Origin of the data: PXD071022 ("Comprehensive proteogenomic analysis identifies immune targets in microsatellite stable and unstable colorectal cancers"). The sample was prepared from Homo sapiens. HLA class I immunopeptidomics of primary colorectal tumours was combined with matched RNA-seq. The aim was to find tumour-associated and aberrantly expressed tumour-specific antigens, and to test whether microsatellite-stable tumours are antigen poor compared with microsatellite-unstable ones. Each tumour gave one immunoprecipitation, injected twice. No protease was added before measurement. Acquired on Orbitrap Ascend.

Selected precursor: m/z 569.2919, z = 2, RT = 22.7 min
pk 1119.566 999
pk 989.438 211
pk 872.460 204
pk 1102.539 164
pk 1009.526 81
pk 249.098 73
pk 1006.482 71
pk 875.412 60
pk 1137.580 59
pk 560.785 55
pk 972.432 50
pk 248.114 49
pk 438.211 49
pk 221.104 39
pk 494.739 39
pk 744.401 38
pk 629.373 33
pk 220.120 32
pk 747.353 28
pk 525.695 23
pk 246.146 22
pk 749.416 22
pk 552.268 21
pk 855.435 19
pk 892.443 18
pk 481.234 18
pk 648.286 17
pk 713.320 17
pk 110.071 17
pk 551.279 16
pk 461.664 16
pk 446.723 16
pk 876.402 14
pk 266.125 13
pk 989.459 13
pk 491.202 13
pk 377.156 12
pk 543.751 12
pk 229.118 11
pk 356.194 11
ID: QHQDRVQNL
Match confidence: secure, 99%
Chemical formula: C46H76N18O16
Precursor error: +0.5 ppm
Cleavages seen: 6 of 8
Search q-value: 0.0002
Source protein: Microtubule-actin cross-linking factor 1, isoforms 1/2/3/4/5 (MACF1, Q9UPN3)
Location: 4296-4304
Residues whose order the peaks leave open: R5-Q7
Peaks accounted for:
110.071	imm H
229.118	y2-NH3
246.146	y2
248.114	b2-H2O
249.098	b2-NH3
266.125	b2
356.194	y3-H2O
377.156	b3-NH3
438.211	b7-NH3(2+)
446.723	b7(2+)
491.202	b4-H2O
494.739	b8-H2O(2+)
560.785	precursor-NH3(2+)
629.373	y5
648.286	b5-NH3
744.401	y6
747.353	b6-NH3
855.435	y7-NH3
872.460	y7
875.412	b7-NH3
892.443	b7
989.459	b8-NH3
1006.482	b8
1009.526	y8
1137.580	precursor